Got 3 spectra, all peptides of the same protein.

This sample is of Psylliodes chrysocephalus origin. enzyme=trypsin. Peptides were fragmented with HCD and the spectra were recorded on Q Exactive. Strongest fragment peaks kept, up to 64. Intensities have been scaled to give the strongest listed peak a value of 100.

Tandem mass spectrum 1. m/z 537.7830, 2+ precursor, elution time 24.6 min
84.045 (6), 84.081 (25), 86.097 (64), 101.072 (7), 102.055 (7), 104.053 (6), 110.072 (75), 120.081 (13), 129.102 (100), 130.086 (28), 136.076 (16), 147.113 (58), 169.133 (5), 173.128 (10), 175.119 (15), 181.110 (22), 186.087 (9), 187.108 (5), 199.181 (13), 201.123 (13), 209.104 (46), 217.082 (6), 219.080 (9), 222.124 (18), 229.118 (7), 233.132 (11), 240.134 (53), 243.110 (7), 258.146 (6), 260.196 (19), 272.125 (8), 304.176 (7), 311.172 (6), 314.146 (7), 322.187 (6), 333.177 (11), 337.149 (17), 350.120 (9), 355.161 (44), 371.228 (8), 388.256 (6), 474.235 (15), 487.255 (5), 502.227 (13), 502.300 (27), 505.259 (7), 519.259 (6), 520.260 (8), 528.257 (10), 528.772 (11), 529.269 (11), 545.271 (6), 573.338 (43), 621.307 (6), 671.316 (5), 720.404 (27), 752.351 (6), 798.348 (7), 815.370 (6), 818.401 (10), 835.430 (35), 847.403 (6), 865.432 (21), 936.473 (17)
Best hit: (pyro)-QKDFANQLK (99%)
Annotated peaks: y1 (147.113); y2 (260.196); y3 (388.256); y4 (502.300); y5 (573.338); y6 (720.404); y7 (835.430); b2 (240.134); b3 (355.161); b4 (502.227); b7 (815.370); y1-H2O (129.102); y1-NH3 (130.086); y3-NH3 (371.228); y7-NH3 (818.401); b2-H2O (222.124); b3-H2O (337.149); b7-NH3 (798.348); a1 (84.045); a4 (474.235); precursor-H2O++ (528.772); precursor-NH3++ (529.269); int(AN) (186.087); int(NQ) (243.110); int(ANQ) (314.146); imm. K-NH3 (84.081); imm. L/I (86.097); imm. Q (101.072); imm. F (120.081)

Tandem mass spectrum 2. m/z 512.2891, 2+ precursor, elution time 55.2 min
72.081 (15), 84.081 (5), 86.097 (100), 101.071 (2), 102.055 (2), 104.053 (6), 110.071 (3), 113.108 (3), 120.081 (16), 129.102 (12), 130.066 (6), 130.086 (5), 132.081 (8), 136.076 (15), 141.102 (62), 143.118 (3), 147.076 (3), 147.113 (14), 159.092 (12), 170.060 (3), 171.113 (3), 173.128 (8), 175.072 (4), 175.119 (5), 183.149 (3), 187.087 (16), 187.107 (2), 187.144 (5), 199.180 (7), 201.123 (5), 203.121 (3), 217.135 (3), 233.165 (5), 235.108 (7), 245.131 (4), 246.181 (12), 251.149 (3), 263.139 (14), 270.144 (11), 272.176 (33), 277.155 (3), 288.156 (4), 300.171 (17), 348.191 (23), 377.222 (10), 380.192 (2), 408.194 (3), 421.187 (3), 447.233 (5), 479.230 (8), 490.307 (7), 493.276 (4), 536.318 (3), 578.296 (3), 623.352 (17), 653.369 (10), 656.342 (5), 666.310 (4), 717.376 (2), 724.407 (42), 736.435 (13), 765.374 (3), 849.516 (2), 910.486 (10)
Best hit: LWAYLMVK (99%)
Annotated peaks: y1 (147.113); y2 (246.181); y3 (377.222); y4 (490.307); y5 (653.369); y6 (724.407); y7 (910.486); b2 (300.171); y1-H2O (129.102); y1-NH3 (130.086); y7-NH3++ (447.233); a2 (272.176); int(LM-CO) (217.135); int(AY) (235.108); int(LM) (245.131); int(YL) (277.155); int(AYL) (348.191); int(YLM) (408.194); int(WAY) (421.187); int(AYLM) (479.230); imm. V (72.081); imm. K-NH3 (84.081); imm. L/I (86.097); imm. M (104.053); imm. Y (136.076); imm. W (159.092)

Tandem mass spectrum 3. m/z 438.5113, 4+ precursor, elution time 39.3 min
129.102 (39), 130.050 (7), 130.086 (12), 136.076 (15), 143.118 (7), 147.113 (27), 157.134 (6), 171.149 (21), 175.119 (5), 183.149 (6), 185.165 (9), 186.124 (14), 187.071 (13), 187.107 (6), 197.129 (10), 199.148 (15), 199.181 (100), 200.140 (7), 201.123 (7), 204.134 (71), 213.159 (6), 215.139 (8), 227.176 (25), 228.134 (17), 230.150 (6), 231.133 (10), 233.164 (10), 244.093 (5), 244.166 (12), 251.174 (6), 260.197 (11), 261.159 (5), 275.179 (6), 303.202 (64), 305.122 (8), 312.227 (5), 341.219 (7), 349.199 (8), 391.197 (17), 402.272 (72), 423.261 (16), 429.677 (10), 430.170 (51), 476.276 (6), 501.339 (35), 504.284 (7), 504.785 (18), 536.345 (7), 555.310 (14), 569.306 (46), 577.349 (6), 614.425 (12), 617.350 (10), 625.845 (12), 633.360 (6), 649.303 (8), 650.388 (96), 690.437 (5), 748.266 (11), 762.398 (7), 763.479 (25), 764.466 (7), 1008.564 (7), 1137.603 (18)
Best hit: TKHPILFGGGELVVVGK (99%)
Annotated peaks: y1 (147.113); y2 (204.134); y3 (303.202); y4 (402.272); y5 (501.339); y5++ (251.174); y6 (614.425); b2 (230.150); b5 (577.349); b6 (690.437); b9++ (476.276); b10 (1008.564); b10++ (504.785); b11 (1137.603); b11++ (569.306); b12++ (625.845); y1-H2O (129.102); y1-NH3 (130.086); y2-H2O (186.124); y2-NH3 (187.107); b3-H2O (349.199); int(GGE) (244.093); int(LVV) (312.227)
Looks chimeric with: LINIYIK (2+, m/z 438.78): b2 (227.176); y2 (260.197); b3 (341.219); y3 (423.261); y4 (536.345); y5 (650.388)

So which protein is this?
Inter-alpha-trypsin inhibitor heavy chain H4-like (PSYICH_LOCUS13579, A0A9P0D302).

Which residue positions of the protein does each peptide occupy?
QKDFANQLK (242-250), TKHPILFGGGELVVVGK (532-548), LWAYLMVK (589-596).

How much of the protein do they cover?
4% (34 of 847 residues).